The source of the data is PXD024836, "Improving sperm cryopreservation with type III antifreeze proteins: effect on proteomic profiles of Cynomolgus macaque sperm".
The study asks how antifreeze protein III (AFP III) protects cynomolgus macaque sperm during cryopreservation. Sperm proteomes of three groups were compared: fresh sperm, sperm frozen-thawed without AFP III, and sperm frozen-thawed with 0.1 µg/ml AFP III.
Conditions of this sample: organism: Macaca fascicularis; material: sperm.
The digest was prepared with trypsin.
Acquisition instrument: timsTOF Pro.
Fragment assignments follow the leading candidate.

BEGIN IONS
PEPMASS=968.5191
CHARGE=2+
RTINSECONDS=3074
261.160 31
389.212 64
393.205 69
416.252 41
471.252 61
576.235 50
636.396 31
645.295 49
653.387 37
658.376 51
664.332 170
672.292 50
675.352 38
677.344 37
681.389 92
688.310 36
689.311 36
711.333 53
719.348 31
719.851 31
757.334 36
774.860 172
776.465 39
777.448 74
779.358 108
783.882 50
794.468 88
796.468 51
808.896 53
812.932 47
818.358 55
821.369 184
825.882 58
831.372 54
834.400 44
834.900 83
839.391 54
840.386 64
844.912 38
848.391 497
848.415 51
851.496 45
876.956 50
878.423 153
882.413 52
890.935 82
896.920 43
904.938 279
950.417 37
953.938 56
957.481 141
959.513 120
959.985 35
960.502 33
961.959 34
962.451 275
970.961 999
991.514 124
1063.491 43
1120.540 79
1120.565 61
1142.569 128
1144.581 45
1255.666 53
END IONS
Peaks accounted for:
y8 957.481
y10 1142.569
precursor-H2O^2 959.513
b7 681.389
b8 794.468
b8-NH3 777.448
b5 471.252
y11 1255.666
y5 658.376
b9 851.496
y3 416.252
b8-H2O 776.465
Possible sequences:
* ALQTGPLLGQPDSLELQR: fair, 70%
* something unlisted: speculative, 30%
Neutral mass: 1935.024 Da